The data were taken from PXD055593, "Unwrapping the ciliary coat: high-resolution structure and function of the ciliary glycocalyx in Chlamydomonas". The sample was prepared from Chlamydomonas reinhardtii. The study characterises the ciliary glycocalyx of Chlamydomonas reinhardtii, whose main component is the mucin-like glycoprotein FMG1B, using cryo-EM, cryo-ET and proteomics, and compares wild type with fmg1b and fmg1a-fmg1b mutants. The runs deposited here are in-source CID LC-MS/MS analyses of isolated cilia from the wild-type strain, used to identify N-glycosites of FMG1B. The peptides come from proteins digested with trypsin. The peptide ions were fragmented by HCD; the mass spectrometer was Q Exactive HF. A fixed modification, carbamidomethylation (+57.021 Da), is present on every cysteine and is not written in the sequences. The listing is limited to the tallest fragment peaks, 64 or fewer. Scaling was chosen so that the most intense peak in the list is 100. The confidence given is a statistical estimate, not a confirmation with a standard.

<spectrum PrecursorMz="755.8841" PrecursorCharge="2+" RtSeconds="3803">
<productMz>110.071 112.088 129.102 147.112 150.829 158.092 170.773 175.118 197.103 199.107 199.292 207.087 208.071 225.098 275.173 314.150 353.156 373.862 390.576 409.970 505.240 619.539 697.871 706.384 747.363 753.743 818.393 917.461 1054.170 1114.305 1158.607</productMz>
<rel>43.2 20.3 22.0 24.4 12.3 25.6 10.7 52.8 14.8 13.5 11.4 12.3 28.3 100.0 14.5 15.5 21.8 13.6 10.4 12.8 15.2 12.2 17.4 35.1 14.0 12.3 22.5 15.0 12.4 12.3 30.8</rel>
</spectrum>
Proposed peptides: {"SHQGAIVAIENSER": "99%"}
Molecular formula: C62H103N21O23; Calculated monoisotopic mass: 1509.7536 Da; Mass error: +0.1 ppm; Backbone bonds with an ion: 7 of 13; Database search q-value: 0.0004; Precursor neutral mass: 1509.754 Da
Identified fragments:
- y1, 175.118
- y4, 505.240
- y6, 747.363
- y7, 818.393
- y8, 917.461
- y11, 1158.607
- b2, 225.098
- b3, 353.156
- y1-NH3, 158.092
- b2-H2O, 207.087
- a2, 197.103
- H immonium, 110.071
- R-NH3 immonium, 112.088